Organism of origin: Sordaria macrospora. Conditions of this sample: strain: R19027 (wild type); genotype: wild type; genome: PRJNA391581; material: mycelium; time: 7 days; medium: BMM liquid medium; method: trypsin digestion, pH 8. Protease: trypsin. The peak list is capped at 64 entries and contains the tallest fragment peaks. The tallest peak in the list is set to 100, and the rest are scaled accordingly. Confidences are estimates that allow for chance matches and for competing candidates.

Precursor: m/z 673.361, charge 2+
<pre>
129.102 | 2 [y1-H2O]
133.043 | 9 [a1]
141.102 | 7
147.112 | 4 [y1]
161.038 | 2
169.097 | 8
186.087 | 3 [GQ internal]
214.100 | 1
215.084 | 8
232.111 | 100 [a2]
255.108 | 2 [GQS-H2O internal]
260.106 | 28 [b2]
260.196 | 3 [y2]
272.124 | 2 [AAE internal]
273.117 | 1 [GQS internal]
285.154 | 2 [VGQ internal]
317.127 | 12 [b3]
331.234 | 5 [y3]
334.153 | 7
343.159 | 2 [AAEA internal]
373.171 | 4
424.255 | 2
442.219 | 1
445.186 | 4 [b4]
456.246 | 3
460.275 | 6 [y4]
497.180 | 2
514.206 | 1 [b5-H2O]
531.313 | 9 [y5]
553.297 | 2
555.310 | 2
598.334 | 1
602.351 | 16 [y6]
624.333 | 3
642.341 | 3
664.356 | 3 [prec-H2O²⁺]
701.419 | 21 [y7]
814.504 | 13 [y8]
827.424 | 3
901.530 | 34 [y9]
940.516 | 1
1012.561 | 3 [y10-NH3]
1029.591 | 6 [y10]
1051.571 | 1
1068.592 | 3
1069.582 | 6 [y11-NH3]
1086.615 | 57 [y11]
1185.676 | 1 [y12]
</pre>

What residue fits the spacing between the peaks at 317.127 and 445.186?
The peaks are 128.059 apart, matching glutamine (Q) with residue mass 128.059.

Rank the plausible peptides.
  C[+57.0215]VGQSIVAAEALK | 99%